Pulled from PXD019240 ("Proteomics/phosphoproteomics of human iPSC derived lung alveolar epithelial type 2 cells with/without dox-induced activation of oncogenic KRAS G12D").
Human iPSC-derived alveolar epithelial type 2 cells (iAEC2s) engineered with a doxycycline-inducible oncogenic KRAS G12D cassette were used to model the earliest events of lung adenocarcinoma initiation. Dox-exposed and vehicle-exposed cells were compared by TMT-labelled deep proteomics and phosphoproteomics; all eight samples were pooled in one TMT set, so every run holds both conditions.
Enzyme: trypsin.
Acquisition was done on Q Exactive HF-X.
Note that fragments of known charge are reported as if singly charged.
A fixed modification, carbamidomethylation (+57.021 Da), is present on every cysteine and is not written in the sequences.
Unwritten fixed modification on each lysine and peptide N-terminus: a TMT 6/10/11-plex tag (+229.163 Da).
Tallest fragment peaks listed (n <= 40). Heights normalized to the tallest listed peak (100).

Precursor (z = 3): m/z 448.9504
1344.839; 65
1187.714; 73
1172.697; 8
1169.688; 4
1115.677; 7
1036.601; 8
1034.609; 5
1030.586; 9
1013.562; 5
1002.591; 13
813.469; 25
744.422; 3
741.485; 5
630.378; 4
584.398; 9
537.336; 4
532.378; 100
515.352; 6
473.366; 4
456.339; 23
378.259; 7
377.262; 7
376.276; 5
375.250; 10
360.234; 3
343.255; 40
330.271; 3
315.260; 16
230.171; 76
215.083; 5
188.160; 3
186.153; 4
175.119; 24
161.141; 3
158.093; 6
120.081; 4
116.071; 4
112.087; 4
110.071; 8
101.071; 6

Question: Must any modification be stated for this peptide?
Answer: None to report.

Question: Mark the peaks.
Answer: Imm-Q (101.07); Imm-R-NH3 (112.09); y1-NH3 (158.09); y1 (175.12); intact tag (230.17); a1 (315.26); b1 (343.26); b2 (456.34); y2-NH3 (515.35); y2 (532.38); b3 (584.40); y3-NH3 (630.38); y4-NH3 (744.42); b5 (813.47); y6 (1002.59); precursor (1344.84)

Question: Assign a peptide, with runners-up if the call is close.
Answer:
  ILQNDKR, 0.99

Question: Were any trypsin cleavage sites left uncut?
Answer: The sequence shows 1: after K6.